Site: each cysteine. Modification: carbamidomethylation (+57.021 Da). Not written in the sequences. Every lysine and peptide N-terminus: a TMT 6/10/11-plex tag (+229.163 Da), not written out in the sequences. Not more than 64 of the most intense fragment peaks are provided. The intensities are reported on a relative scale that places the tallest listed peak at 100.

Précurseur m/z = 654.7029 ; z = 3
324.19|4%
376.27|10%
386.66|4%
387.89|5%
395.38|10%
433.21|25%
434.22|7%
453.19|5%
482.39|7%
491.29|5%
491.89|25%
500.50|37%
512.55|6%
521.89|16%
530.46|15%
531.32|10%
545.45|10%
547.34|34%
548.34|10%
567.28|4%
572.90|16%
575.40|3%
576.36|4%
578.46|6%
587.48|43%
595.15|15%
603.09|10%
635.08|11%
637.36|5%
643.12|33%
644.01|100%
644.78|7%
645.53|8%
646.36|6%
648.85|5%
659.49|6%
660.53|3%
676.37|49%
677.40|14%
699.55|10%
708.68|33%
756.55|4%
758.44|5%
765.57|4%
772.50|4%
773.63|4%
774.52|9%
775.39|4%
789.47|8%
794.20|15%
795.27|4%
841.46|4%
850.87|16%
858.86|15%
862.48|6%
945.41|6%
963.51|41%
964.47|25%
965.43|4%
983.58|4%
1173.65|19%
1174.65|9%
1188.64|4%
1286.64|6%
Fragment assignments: 376.27 is y1+ | 395.38 is y5++ | 433.21 is y2+ | 434.22 is y2+ isotope | 482.39 is b7++ | 491.29 is y7-H2O++ | 500.50 is y7++ | 521.89 is b8-H2O++ | 547.34 is y3+ | 548.34 is y3+ isotope | 575.40 is b3+ | 578.46 is b9-H2O++ | 587.48 is b9++ | 635.08 is b10-H2O++ | 644.01 is b10++ | 676.37 is y4+ | 677.40 is y4+ isotope | 699.55 is b11-H2O++ | 708.68 is b11++ | 756.55 is b12-H2O++ | 765.57 is b12++ | 772.50 is y5-NH3+ | 789.47 is y5+ | 794.20 is b13++ | 862.48 is b6+ | 963.51 is b7+ | 964.47 is b7+ isotope | 1173.65 is b9+ | 1174.65 is b9+ isotope | 1286.64 is b10+
Proposed sequence: FVVDGDTPLIENGK
Match confidence: 0.99
Close rivals: -
Modifications: only the fixed ones; Calculated mass: 1961.0875 Da; Mass error: -0.3 ppm; Explained intensity: 67%; Bonds covered: 8 of 13; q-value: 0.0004; Taxon: Homo sapiens; Precursor neutral mass: 1961.087 Da; Residues whose order the peaks leave open: F1-V3, D4-D6, P8-L9

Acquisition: The sample originates from Homo sapiens. Conditions of this sample: fraction: 5. Digested with trypsin. The peptide ions were fragmented by CID; the mass spectrometer was Orbitrap Fusion Lumos. Fragment masses are of low resolution, good to about 0.5 m/z.